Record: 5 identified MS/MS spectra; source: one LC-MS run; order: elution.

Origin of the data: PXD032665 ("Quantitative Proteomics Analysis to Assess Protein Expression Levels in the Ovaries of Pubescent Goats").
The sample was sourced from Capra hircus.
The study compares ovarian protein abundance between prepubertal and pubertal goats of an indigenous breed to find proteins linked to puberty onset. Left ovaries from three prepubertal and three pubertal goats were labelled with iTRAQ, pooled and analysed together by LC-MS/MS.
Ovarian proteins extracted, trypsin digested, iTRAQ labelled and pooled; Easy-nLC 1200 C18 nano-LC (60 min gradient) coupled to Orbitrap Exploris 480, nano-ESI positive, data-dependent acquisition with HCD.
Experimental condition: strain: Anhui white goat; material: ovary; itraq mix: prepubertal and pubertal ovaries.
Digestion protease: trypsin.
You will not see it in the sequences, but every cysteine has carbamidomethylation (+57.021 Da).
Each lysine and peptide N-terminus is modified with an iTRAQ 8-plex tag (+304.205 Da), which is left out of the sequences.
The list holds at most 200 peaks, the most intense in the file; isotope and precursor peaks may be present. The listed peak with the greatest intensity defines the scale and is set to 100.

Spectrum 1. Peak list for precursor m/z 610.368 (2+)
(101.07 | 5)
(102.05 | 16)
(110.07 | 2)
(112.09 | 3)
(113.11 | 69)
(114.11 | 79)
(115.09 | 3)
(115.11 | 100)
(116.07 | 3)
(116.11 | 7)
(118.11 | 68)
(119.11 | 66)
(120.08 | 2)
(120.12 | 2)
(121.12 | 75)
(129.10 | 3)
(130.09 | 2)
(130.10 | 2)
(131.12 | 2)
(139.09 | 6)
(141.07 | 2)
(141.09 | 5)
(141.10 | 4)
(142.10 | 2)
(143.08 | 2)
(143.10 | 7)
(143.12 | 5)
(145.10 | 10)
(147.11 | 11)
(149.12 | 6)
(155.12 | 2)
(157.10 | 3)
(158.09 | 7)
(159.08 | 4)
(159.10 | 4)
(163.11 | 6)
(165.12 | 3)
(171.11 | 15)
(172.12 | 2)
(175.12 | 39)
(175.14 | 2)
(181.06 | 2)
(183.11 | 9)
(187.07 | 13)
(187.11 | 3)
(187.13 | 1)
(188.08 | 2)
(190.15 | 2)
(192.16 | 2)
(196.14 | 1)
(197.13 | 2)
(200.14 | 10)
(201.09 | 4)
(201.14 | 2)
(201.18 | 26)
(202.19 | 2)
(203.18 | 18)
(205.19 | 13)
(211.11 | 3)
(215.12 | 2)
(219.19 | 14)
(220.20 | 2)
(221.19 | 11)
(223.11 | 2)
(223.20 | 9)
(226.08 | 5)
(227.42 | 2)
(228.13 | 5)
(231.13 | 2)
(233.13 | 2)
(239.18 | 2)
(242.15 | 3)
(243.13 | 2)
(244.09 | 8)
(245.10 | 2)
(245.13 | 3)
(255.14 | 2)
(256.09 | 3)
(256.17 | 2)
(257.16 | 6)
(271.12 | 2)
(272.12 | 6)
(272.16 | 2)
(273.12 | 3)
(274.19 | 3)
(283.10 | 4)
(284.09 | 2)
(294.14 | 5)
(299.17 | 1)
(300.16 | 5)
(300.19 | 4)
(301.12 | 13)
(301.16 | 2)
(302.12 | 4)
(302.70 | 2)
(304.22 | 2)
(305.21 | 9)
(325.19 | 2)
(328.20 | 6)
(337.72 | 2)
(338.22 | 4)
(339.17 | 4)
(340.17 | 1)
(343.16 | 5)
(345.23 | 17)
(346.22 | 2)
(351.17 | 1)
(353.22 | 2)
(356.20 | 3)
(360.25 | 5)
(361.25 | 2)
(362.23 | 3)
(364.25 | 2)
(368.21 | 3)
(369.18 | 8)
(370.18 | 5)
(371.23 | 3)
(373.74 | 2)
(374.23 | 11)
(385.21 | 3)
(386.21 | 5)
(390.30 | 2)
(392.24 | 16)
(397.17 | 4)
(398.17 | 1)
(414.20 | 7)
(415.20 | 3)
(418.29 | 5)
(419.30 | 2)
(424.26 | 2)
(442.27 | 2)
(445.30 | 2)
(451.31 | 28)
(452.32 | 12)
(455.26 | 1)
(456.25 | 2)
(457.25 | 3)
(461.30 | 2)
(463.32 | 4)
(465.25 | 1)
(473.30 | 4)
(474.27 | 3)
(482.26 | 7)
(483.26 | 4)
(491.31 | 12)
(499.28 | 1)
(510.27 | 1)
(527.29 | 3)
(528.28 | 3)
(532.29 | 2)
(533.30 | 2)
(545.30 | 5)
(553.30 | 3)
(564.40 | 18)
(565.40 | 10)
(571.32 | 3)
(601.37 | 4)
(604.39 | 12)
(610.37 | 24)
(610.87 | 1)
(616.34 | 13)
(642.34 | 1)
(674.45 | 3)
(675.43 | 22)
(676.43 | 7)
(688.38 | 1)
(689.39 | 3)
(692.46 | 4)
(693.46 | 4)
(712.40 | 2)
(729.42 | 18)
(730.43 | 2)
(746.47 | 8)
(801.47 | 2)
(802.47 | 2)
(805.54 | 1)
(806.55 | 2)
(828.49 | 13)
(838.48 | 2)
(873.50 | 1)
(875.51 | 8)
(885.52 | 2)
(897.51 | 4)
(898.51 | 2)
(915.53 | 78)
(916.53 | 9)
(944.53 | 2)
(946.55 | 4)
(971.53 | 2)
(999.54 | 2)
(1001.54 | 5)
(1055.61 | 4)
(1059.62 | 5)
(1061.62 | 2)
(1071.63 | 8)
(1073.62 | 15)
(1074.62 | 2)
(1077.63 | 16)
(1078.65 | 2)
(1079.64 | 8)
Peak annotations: 175.12: y1, 274.19: y2, 345.23: y3, 474.27: y4, 545.30: y5, 616.34: y6, 729.42: y7, 828.49: y8, 392.24: b1, 491.31: b2, 604.39: b3, 675.43: b4, 746.47: b5, 875.51: b6, 946.55: b7, 158.09: y1-NH3, 257.16: y2-NH3, 328.20: y3-NH3, 456.25: y4-H2O, 527.29: y5-H2O, 528.28: y5-NH3, 300.16: y6-NH3 2+, 712.40: y7-NH3, 473.30: b2-H2O, 364.25: a1, 463.32: a2, 601.37: p-H2O 2+, 610.37: p 2+, 256.17: internal LAA, 272.12: internal AAE, 343.16: internal AAEA, 385.21: internal LAAE, 102.05: imm(E), 112.09: imm(R-NH3), 113.11: reporter ion, 114.11: reporter ion, 115.11: reporter ion, 116.11: reporter ion, 118.11: reporter ion, 119.11: reporter ion, 120.12: reporter ion, 121.12: reporter ion, 610.87: p 2+ isotope, 676.43: b4 isotope, 730.43: y7 isotope
Plausible peptides:
1. SVLAAEAVR (confidence 99%)
Molecular formula: C46[13C]7H94N15[15N]O16
Observed mass: 1218.721 Da

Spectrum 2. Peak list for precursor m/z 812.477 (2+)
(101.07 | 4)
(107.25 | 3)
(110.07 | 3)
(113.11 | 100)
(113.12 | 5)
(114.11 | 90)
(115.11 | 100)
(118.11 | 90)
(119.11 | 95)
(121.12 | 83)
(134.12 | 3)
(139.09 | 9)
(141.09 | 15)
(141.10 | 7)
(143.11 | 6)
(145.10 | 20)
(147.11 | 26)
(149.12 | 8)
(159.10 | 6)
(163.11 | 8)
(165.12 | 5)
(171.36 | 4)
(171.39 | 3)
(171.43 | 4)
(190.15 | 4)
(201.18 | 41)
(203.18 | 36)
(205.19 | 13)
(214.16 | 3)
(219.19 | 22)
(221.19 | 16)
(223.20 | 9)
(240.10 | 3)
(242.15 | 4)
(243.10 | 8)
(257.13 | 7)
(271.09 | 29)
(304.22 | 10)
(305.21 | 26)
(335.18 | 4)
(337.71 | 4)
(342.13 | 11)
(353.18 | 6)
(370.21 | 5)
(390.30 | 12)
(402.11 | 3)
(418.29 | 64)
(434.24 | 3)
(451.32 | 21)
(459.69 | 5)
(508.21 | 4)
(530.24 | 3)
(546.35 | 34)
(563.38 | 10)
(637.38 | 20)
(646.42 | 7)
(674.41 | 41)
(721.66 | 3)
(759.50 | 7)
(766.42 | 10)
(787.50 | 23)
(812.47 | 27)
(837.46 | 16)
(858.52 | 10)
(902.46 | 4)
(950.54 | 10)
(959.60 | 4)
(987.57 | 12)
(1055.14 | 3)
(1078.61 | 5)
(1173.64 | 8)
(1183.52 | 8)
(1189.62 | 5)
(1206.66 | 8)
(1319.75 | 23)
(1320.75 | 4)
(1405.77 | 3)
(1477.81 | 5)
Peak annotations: 451.32: y1, 637.38: y3, 766.42: y4, 837.46: y5, 950.54: y6, 1078.61: y7, 1206.66: y8, 418.29: b1, 546.35: b2, 674.41: b3, 787.50: b4, 858.52: b5, 987.57: b6, 1173.64: b8, 1189.62: y8-NH3, 390.30: a1, 646.42: a3, 759.50: a4, 812.47: p 2+, 370.21: internal QQI, 101.07: imm(Q), 305.21: intact tag, 113.11: reporter ion, 113.12: reporter ion, 114.11: reporter ion, 115.11: reporter ion, 118.11: reporter ion, 119.11: reporter ion, 121.12: reporter ion
Plausible peptides:
1. IQQIAEGEK (confidence 99%)
Molecular formula: C57[13C]14H122N18[15N]2O22
Observed mass: 1622.939 Da

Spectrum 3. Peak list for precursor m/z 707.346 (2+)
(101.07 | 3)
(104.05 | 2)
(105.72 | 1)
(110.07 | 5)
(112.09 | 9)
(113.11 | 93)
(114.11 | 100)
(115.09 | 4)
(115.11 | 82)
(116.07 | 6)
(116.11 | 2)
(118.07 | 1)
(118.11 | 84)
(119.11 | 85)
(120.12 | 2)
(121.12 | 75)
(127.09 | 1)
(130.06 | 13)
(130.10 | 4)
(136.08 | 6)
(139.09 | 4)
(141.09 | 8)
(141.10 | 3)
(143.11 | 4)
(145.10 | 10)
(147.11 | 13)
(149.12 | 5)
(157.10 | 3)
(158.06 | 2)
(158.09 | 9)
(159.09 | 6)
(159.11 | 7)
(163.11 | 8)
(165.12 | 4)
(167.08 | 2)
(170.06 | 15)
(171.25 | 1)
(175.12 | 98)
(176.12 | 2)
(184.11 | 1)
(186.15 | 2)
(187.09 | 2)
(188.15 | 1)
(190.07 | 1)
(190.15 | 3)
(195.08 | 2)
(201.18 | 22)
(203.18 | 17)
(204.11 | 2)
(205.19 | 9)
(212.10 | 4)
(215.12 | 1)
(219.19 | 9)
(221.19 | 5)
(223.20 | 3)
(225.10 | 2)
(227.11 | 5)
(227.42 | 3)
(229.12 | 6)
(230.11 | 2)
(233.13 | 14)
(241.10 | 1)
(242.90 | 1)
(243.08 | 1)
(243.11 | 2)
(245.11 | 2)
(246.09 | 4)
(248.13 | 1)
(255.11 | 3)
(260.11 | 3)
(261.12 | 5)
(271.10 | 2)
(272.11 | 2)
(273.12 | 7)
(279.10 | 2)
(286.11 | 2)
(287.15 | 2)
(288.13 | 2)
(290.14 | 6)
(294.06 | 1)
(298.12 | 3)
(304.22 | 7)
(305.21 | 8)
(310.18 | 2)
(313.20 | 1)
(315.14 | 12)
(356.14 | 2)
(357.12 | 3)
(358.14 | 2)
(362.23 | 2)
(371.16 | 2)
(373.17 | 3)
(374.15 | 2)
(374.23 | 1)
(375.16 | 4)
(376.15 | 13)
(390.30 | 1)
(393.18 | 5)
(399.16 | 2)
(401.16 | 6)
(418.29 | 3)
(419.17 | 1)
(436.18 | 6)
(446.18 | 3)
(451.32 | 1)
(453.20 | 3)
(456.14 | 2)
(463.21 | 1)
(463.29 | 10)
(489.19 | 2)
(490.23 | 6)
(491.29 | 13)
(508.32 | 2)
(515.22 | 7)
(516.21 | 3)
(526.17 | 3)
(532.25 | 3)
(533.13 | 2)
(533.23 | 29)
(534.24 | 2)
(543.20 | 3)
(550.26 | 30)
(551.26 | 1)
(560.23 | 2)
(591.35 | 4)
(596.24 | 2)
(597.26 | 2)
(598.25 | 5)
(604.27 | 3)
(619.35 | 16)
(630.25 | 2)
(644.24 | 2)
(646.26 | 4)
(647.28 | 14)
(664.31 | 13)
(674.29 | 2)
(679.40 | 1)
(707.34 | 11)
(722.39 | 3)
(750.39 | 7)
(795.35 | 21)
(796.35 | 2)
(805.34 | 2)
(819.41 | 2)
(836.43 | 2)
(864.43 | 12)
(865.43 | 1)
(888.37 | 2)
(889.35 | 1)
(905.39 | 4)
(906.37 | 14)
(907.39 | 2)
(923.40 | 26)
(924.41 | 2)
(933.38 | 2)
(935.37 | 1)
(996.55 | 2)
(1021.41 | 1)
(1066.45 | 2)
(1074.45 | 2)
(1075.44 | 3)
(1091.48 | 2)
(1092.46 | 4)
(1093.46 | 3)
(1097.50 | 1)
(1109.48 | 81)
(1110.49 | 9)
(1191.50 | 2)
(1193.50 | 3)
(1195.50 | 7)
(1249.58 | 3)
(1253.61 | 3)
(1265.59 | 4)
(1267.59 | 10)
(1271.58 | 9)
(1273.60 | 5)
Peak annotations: 175.12: y1, 453.20: y3, 550.26: y4, 664.31: y5, 795.35: y6, 923.40: y7, 491.29: b1, 619.35: b2, 750.39: b3, 864.43: b4, 158.09: y1-NH3, 273.12: y2-NH3, 436.18: y3-NH3, 532.25: y4-H2O, 533.23: y4-NH3, 647.28: y5-NH3, 905.39: y7-H2O, 906.37: y7-NH3, 463.29: a1, 591.35: a2, 722.39: a3, 836.43: a4, 184.11: internal NP-CO, 212.10: internal NP, 233.13: internal PY-CO, 246.09: internal MN, 260.11: internal QM, 261.12: internal PY, 279.10: internal YD, 374.15: internal QMN, 375.16: internal NPY, 376.15: internal PYD, 101.07: imm(Q), 104.05: imm(M), 112.09: imm(R-NH3), 136.08: imm(Y), 159.09: imm(W), 113.11: reporter ion, 114.11: reporter ion, 115.11: reporter ion, 116.11: reporter ion, 118.11: reporter ion, 119.11: reporter ion, 120.12: reporter ion, 121.12: reporter ion, 176.12: y1 isotope, 534.24: y4-NH3 isotope, 551.26: y4 isotope, 796.35: y6 isotope, 865.43: b4 isotope, 924.41: y7 isotope
Plausible peptides:
1. WQMNPYDR (confidence 99%)
Molecular formula: C56[13C]7H92N17[15N]O17S
Observed mass: 1412.677 Da

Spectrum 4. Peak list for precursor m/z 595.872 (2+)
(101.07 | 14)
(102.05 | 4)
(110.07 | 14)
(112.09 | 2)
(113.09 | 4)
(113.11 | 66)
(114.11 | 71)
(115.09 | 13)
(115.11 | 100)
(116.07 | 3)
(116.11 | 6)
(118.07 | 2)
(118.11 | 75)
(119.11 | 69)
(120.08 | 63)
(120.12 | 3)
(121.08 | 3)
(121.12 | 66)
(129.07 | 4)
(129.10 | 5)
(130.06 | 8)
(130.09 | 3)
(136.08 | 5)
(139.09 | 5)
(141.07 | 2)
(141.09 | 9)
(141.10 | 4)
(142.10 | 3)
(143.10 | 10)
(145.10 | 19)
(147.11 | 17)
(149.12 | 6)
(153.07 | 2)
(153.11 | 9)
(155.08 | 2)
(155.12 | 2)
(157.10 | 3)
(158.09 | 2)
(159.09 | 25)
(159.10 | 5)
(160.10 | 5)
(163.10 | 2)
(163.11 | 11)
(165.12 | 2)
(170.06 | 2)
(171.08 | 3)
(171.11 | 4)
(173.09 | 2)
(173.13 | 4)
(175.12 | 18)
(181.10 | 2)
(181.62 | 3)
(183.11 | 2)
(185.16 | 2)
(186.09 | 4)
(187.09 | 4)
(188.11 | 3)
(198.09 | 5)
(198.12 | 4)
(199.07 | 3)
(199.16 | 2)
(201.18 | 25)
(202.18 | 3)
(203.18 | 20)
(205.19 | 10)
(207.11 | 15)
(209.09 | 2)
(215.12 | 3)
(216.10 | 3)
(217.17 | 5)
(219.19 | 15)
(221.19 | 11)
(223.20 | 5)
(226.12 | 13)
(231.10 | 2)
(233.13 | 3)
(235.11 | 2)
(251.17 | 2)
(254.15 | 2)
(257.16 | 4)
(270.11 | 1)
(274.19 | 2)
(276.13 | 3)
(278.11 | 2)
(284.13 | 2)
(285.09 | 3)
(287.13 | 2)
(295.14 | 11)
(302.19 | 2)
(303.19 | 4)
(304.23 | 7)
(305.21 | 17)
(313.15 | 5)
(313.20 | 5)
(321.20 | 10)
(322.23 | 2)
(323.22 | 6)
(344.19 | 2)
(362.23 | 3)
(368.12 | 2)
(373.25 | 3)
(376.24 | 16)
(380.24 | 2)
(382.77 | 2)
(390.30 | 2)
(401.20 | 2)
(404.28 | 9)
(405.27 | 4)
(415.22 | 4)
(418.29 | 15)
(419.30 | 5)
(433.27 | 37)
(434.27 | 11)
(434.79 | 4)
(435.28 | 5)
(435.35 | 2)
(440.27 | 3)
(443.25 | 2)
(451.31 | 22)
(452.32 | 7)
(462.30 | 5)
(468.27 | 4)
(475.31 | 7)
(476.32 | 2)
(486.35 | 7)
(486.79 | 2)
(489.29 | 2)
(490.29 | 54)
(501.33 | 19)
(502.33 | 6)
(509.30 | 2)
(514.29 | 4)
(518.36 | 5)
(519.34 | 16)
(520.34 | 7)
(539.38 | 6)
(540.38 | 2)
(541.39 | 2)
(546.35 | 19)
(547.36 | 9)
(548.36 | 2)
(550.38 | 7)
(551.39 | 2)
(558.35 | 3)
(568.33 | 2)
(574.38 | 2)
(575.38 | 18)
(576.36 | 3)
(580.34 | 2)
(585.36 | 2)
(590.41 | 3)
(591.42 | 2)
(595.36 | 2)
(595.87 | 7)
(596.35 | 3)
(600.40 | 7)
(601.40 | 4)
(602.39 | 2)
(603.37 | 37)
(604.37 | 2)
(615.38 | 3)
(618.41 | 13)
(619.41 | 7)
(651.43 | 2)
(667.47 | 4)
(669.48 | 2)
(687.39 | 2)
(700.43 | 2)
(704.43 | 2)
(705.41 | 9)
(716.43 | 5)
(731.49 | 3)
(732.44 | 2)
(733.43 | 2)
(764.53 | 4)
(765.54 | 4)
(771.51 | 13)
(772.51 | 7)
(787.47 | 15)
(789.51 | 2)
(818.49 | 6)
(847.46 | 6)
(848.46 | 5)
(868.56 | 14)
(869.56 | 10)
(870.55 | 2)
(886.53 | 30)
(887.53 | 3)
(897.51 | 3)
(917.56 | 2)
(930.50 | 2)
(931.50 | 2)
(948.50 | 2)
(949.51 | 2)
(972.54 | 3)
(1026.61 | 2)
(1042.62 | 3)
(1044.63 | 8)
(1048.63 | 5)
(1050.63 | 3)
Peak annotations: 175.12: y1, 274.19: y2, 373.25: y3, 486.35: y4, 615.38: y5, 716.43: y6, 787.47: y7, 404.28: b1, 475.31: b2, 576.36: b3, 705.41: b4, 818.49: b5, 917.56: b6, 158.09: y1-NH3, 257.16: y2-NH3, 558.35: b3-H2O, 687.39: b4-H2O, 595.87: p 2+, 102.05: imm(E), 112.09: imm(R-NH3), 113.11: reporter ion, 114.11: reporter ion, 115.11: reporter ion, 116.11: reporter ion, 118.11: reporter ion, 119.11: reporter ion, 120.12: reporter ion, 121.12: reporter ion, 476.32: b2 isotope
Plausible peptides:
1. VATELVVR (confidence 90%)
Molecular formula: C46[13C]7H95N14[15N]O15
Taxon: Capra hircus
Observed mass: 1189.729 Da

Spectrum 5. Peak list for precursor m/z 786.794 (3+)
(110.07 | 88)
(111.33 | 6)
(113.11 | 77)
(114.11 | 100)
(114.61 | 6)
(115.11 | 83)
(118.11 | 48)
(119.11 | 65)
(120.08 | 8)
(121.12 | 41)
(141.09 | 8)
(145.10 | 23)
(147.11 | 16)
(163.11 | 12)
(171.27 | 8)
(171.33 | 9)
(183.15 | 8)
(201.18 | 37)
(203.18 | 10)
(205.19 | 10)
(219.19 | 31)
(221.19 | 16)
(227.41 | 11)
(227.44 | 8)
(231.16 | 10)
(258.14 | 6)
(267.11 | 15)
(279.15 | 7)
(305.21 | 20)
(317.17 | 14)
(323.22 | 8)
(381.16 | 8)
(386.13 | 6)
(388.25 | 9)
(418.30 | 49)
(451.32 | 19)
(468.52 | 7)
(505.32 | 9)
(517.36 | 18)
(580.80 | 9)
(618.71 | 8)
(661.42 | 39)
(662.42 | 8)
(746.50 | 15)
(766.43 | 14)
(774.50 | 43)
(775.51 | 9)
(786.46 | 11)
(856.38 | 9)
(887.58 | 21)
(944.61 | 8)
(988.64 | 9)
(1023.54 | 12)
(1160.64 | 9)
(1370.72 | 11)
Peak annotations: 451.32: y1, 766.43: y3, 1023.54: y5, 580.80: y6 2+, 1370.72: y8, 418.30: b1, 517.36: b2, 661.42: b4, 774.50: b5, 887.58: b6, 258.14: internal SGI, 267.11: internal HE, 110.07: imm(H), 305.21: intact tag, 113.11: reporter ion, 114.11: reporter ion, 115.11: reporter ion, 118.11: reporter ion, 119.11: reporter ion, 121.12: reporter ion, 662.42: b4 isotope
Plausible peptides:
1. IVSGIITPIHEQWEK (confidence 99%)
Molecular formula: C95[13C]14H176N26[15N]2O29
Observed mass: 2357.360 Da